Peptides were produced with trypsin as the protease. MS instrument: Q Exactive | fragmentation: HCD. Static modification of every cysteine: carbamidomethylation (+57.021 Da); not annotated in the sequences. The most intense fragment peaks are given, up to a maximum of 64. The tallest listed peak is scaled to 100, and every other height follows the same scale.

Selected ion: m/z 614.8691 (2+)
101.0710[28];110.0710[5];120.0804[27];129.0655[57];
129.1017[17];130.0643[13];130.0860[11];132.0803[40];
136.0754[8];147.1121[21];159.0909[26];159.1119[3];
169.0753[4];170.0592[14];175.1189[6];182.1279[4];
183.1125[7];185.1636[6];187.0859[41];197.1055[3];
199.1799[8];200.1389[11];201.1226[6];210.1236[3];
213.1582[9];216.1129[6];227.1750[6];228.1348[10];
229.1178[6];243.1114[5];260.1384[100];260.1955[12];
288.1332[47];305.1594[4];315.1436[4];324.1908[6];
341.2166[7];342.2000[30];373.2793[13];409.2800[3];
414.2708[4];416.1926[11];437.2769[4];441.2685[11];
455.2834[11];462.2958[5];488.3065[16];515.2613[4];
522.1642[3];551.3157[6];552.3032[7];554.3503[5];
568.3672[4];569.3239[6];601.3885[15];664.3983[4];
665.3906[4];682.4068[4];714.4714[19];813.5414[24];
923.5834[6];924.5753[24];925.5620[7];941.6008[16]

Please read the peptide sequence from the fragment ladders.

The precursor is at m/z 614.8691, its charge is 2+, and its neutral mass is 1227.724 Da.

For the y series, read from the C-terminus and start from water plus a proton (19.018):
y1 147.1121: +128.0943 = K
y2 260.1955: +113.0834 = L/I
y3 373.2793: +113.0838 = L/I
y4 488.3065: +115.0272 = D
y5 601.3885: +113.0820 = L/I
y6 714.4714: +113.0829 = L/I
y7 813.5414: +99.0700 = V
y8 941.6008: +128.0594 = Q
How far from the last y ion to MH+? 287.13 = a mass that would fit M + R, or T + W

The b ladder begins at 1.007 (a proton) and is read from the N-terminus:
b2 288.1332: +287.1259 = a mass that would fit M + R, or T + W
b3 416.1926: +128.0594 = Q
b4 515.2613: +99.0687 = V

What the steps support is (287.1259 Da)QVLLDLLK; they leave the rest open. Any L could be I.

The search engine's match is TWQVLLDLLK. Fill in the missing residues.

287.1259 Da is TW, whose residues add up to 287.127.
The whole peptide comes to 1227.723 Da, against 1227.724 measured.

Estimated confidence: very high
Marked peaks: imm Q (101.0710), y1-18 (129.1017), y1-17 (130.0860), y1 (147.1121), imm W (159.0909), int. VL-28 (185.1636), int. LL-28 (199.1799), int. QV-28 (200.1389), int. LD-28 (201.1226), int. VL (213.1582), int. LL (227.1750), int. QV (228.1348), int. LD (229.1178), a2 (260.1384), y2 (260.1955), b2 (288.1332), int. WQ (315.1436), int. QVL (341.2166), int. LLD (342.2000), y3 (373.2793), b3 (416.1926), int. VLLD (441.2685), int. LLDL (455.2834), y8-18(2+) (462.2958), y4 (488.3065), b4 (515.2613), y5 (601.3885), y6 (714.4714), y7 (813.5414), y8-18 (923.5834), y8-17 (924.5753), y8 (941.6008)